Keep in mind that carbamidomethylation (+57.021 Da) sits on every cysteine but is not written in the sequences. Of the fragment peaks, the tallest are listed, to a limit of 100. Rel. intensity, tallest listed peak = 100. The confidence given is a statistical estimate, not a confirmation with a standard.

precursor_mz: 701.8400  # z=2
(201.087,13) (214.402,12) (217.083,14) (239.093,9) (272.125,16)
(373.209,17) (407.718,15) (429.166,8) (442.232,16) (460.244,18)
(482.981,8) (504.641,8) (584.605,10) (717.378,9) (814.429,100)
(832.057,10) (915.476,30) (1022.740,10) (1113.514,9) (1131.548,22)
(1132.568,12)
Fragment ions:
y3 +PEK	373.209
y4 +S	460.244
y6 +GK[+72.0211]	717.378
y7 +P	814.429
y7^2	407.718
y8 +T	915.476
y10 +SE	1131.548
b3 +AAE	272.125
y4-H2O	442.232
internal AE	201.087
internal ES	217.083
Suggested sequence: AAESETPGK[+72.0211]SPEK (fairly confident, 90%)
Chemical formula: C58H95N15O25
Calculated mass: 1401.6624 Da
Intensity explained: 74%
Bonds covered: 6 of 12
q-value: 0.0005
From protein: Ribosomal L1 domain-containing protein 1 (RSL1D1, O76021)
Organism: Homo sapiens
Stretches of unproven order: A1-E3, S4-E5, G8-K9, P11-K13

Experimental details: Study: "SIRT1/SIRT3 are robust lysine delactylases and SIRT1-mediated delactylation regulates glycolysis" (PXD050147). Taxonomy: Homo sapiens. Conditions of this sample: strain: HepG2; material: cells; health: hepatoblastoma; genotype: wild type; extract: lysine lactylation peptide enrichment (pan anti-Kla). Cleavage enzyme: trypsin. How were the spectra acquired? On Q Exactive HF, using HCD.